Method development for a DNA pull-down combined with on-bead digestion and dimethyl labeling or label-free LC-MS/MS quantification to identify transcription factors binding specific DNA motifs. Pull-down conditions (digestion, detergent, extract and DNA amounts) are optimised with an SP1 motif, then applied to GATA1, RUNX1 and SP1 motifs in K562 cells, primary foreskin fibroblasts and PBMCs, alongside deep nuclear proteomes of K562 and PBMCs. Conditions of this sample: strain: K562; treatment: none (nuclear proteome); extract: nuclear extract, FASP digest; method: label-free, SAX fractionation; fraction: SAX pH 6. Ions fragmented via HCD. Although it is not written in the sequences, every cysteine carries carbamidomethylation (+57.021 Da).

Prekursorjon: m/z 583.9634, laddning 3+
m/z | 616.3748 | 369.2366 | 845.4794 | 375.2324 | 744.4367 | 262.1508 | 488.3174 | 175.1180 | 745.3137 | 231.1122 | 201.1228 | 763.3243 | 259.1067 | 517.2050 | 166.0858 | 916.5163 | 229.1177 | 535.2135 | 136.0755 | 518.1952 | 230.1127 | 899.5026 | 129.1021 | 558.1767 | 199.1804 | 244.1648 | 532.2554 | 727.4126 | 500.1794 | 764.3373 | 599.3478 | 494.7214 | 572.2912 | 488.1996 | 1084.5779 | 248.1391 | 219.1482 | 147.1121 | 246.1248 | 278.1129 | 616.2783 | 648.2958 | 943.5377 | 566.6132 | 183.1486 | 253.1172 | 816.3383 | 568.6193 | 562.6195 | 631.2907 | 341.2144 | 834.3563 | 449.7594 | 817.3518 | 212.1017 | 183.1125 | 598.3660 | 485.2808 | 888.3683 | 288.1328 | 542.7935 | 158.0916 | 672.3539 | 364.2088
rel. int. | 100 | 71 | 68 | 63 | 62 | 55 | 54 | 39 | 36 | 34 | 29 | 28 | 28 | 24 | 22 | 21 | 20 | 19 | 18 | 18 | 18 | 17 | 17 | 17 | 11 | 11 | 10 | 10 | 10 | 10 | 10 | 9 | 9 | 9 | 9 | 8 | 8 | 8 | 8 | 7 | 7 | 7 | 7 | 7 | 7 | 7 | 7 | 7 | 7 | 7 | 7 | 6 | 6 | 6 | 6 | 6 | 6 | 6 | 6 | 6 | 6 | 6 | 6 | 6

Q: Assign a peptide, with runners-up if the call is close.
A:
1. QFGSDLDAATQQLLSR (confidence 0.99)

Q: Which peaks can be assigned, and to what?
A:
158.0916	y1-NH3
175.1180	y1
183.1125	int. LS-H2O
201.1228	int. LS
212.1017	int. TQ-H2O
229.1177	int. DL
230.1127	int. TQ
248.1391	a2
259.1067	b2-NH3
262.1508	y2
364.2088	y6-NH3++
375.2324	y3
449.7594	y8-H2O++
485.2808	y9-H2O++
488.3174	y4
517.2050	b5-H2O
535.2135	b5
542.7935	y10-H2O++
598.3660	y5-H2O
599.3478	y5-NH3
616.3748	y5
648.2958	b6
727.4126	y6-NH3
744.4367	y6
745.3137	b7-H2O
763.3243	b7
834.3563	b8
845.4794	y7
888.3683	b9-NH3
916.5163	y8
1084.5779	y10-H2O

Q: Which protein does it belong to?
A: ATP synthase F(1) complex subunit alpha, mitochondrial (ATP5F1A, P25705), residues 448 to 463.

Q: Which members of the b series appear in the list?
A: b5, b6, b7 and b8.

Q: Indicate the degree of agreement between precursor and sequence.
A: m/z calculated: 583.9637. Resulting error: -0.5 ppm.